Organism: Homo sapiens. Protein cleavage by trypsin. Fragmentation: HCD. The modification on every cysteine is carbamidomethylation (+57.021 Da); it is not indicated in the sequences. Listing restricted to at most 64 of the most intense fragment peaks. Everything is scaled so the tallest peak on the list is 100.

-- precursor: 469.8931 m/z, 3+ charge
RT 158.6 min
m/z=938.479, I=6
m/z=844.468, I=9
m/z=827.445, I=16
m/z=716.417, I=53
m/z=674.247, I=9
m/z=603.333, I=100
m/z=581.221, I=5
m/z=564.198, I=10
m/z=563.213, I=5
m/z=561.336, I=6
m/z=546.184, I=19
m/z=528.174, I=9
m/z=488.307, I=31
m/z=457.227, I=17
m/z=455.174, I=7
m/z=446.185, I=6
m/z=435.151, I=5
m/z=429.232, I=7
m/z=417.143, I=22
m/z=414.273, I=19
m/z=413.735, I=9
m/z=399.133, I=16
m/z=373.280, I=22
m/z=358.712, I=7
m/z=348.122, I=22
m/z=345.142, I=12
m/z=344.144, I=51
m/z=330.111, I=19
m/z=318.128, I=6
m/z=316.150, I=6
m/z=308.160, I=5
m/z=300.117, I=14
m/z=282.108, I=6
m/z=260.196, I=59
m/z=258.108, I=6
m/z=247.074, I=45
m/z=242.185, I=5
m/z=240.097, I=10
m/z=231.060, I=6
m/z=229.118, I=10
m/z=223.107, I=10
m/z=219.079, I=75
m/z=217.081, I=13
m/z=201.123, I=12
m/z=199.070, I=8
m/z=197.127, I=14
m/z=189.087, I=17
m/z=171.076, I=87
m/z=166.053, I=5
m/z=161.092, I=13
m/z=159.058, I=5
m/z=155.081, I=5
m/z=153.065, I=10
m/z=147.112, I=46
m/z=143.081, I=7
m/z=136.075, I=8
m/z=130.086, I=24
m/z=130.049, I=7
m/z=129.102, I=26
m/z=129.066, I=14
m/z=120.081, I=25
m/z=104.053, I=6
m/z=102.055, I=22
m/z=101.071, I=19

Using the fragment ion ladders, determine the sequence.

Taking the precursor at m/z 469.8931 with its charge of 3+, we get a neutral mass of 1406.657 Da.

In the y series, reading runs from the C-terminus and begins at water plus a proton (19.018):
y1 147.112: +128.094 = K
y2 260.196: +113.084 = L/I
y3 373.280: +113.084 = L/I
y4 488.307: +115.027 = D
y5 603.333: +115.026 = D
y6 716.417: +113.084 = L/I
y7 844.468: +128.051 = Q
From the last y ion up to MH+: 563.20 = an unread stretch

b series, N-terminal residue first, counted from a proton (1.007):
b2 247.074: +246.067 = a mass that would fit D + M
b3 348.122: +101.048 = T
b4 435.151: +87.029 = S
b5 564.198: +129.047 = E

What the steps support is [246.067]TSEQLDDLLK; they leave the rest open. L = Leu or Ile.

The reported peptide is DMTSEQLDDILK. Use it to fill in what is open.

The gap of 246.067 is DM, calculated 246.067.
Whole peptide: calculated 1406.660 Da, measured 1406.657.

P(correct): 99%
Peak assignments: 101.071 immonium Q | 102.055 immonium E | 104.053 immonium M | 129.102 y1-H2O | 130.086 y1-NH3 | 147.112 y1 | 161.092 TS-CO internal | 171.076 TS-H2O internal | 189.087 TS internal | 199.070 SE-H2O internal | 201.123 LD-CO internal | 217.081 SE internal | 219.079 a2 | 229.118 LD internal | 231.060 DD internal | 240.097 EQ-H2O internal | 242.185 y2-H2O | 247.074 b2 | 258.108 EQ internal | 260.196 y2 | 300.117 TSE-H2O internal | 318.128 TSE internal | 330.111 b3-H2O | 344.144 LDD internal | 345.142 SEQ internal | 348.122 b3 | 358.712 y6^2+ | 373.280 y3 | 413.735 y7-H2O^2+ | 417.143 b4-H2O | 435.151 b4 | 446.185 TSEQ internal | 457.227 LDDI internal | 488.307 y4 | 546.184 b5-H2O | 564.198 b5 | 603.333 y5 | 674.247 b6-H2O | 716.417 y6 | 827.445 y7-NH3 | 844.468 y7